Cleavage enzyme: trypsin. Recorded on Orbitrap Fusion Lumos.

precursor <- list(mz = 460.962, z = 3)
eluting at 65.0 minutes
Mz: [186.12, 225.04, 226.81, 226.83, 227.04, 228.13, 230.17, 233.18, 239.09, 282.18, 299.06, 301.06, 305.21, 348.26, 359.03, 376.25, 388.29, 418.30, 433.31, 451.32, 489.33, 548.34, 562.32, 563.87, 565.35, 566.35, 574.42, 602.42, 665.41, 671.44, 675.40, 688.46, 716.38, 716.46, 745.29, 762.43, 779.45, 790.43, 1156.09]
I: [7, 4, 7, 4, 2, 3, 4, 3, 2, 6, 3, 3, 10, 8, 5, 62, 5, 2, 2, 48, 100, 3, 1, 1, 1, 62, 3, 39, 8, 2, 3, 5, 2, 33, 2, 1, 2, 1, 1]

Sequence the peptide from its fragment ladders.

A neutral mass of 1379.864 Da follows from the precursor at m/z 460.962 with charge 3+.

y-ion series, C-terminus onward, starting at 19.018 (water plus a proton):
y1 451.32: +432.30 = K(+304.21)
y2 566.35: +115.03 = D
y3 665.41: +99.06 = V
y4 779.45: +114.04 = N
Difference between MH+ and the last y ion: 601.42 = a gap, left open

Here is the b series, read from the N-terminus and starting from a proton (1.007):
b1 376.25: +375.24 = A with the terminal +304.21
b2 489.33: +113.08 = L/I
b3 602.42: +113.09 = L/I
b4 716.46: +114.04 = N
Subtract the last b ion from the whole peptide (MH+, less water): 646.40 = a gap, left open

The peptide (+304.21)-ALLNVDK(+304.21) is the match, with a theoretical mass of 1379.863 Da. The steps do not tell L from I, so the letters chosen there are not shown by the ladders.

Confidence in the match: firm, 98%
Peak identities: {"y(1)": 451.32, "y(2)": 566.35, "y(3)": 665.41, "y(4)": 779.45, "b(1)": 376.25, "b(2)": 489.33, "b(3)": 602.42, "b(4)": 716.46, "y(1)-H2O": 433.31, "y(2)-H2O": 548.34, "y(4)-NH3": 762.43, "a(1)": 348.26, "a(3)": 574.42, "a(4)": 688.46, "internal LN": 228.13, "whole tag": 305.21}